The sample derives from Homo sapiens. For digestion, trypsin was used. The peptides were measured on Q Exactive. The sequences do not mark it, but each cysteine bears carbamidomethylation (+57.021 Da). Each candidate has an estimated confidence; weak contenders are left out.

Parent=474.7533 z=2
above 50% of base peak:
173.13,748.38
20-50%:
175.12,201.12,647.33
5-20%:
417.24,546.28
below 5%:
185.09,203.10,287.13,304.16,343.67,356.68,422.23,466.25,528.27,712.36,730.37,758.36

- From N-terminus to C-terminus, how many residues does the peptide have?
  It contains 8 residues.

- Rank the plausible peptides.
  ISTTQ(deam)IER [0.99]

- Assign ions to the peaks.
  a2 at 173.13, y1 at 175.12, internal-TT-H2O at 185.09, b2 at 201.12, internal-TT at 203.10, y2-NH3 at 287.13, y2 at 304.16, y3 at 417.24, y4-H2O at 528.27, y4 at 546.28, y5 at 647.33, y6-H2O at 730.37, y6 at 748.38

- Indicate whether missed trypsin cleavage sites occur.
  No missed sites.

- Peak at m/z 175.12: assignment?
  Peak at m/z 175.12, assigned y1: the last residue (R), charge 1+.